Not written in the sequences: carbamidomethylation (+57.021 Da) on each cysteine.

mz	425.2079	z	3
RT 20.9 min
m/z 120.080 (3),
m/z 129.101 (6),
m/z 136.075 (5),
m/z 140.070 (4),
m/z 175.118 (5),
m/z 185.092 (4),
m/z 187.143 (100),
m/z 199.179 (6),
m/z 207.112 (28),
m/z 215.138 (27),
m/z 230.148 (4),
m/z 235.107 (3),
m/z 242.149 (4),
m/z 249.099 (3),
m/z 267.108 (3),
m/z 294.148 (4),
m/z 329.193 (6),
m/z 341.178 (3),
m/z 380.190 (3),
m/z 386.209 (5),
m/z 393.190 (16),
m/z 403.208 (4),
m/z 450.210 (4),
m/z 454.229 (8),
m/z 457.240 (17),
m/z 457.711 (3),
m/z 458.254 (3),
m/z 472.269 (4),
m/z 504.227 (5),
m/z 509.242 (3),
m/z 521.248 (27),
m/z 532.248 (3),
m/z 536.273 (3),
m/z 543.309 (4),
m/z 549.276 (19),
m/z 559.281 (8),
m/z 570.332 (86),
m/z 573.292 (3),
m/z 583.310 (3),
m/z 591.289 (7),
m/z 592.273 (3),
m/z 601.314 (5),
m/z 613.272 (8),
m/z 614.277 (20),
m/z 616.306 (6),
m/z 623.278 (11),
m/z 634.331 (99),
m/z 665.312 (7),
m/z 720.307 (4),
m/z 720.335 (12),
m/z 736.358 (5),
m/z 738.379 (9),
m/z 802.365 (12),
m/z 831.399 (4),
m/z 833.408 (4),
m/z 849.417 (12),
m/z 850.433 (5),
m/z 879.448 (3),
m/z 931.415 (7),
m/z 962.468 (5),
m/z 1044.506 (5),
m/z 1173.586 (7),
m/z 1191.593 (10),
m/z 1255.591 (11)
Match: QTIEHEIEM(ox)K (highly likely, 90%)
Mods: oxidation on M9; Chemical formula: C53H88N14O20S; Mass error: -0.1 ppm; Intensity explained: 14%; Protein match: ATPase family AAA domain-containing protein 3A homolog (bor, Q9VEX6); Position in protein: 178-187; Observed mass: 1272.602 Da; Order taken from the database: Q1-T2, I7-E8, M9-K10
Peak identities:
m/z 120.080 (3) "?",
m/z 129.101 (6) "y1-H2O",
m/z 136.075 (5) "?",
m/z 140.070 (4) "?",
m/z 175.118 (5) "?",
m/z 185.092 (4) "?",
m/z 187.143 (100) "?",
m/z 199.179 (6) "?",
m/z 207.112 (28) "?",
m/z 215.138 (27) "?",
m/z 230.148 (4) "y2-CH4SO",
m/z 235.107 (3) "?",
m/z 242.149 (4) "?",
m/z 249.099 (3) "?",
m/z 267.108 (3) "?",
m/z 294.148 (4) "y2",
m/z 329.193 (6) "?",
m/z 341.178 (3) "?",
m/z 380.190 (3) "?",
m/z 386.209 (5) "?",
m/z 393.190 (16) "?",
m/z 403.208 (4) "?",
m/z 450.210 (4) "?",
m/z 454.229 (8) "b4-H2O",
m/z 457.240 (17) "?",
m/z 457.711 (3) "?",
m/z 458.254 (3) "?",
m/z 472.269 (4) "?",
m/z 504.227 (5) "?",
m/z 509.242 (3) "?",
m/z 521.248 (27) "?",
m/z 532.248 (3) "?",
m/z 536.273 (3) "y4",
m/z 543.309 (4) "?",
m/z 549.276 (19) "?",
m/z 559.281 (8) "?",
m/z 570.332 (86) "?",
m/z 573.292 (3) "?",
m/z 583.310 (3) "?",
m/z 591.289 (7) "b5-H2O",
m/z 592.273 (3) "b5-NH3",
m/z 601.314 (5) "y5-CH4SO",
m/z 613.272 (8) "?",
m/z 614.277 (20) "?",
m/z 616.306 (6) "?",
m/z 623.278 (11) "?",
m/z 634.331 (99) "?",
m/z 665.312 (7) "y5",
m/z 720.307 (4) "?",
m/z 720.335 (12) "b6-H2O",
m/z 736.358 (5) "?",
m/z 738.379 (9) "y6-CH4SO",
m/z 802.365 (12) "y6",
m/z 831.399 (4) "?",
m/z 833.408 (4) "b7-H2O",
m/z 849.417 (12) "?",
m/z 850.433 (5) "?",
m/z 879.448 (3) "?",
m/z 931.415 (7) "y7",
m/z 962.468 (5) "b8-H2O",
m/z 1044.506 (5) "y8",
m/z 1173.586 (7) "?",
m/z 1191.593 (10) "?",
m/z 1255.591 (11) "?"

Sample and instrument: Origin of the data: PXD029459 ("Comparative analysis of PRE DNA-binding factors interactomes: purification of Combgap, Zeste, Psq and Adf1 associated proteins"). Sample origin: Drosophila melanogaster. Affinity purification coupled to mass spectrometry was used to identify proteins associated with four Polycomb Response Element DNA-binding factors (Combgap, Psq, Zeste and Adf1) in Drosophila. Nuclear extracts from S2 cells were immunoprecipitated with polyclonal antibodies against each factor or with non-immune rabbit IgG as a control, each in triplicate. The sample: strain: S2 cells; material: nuclear extract; extract: immunoprecipitation eluate. Digestion enzyme: trypsin. Instrument = Orbitrap Fusion Lumos.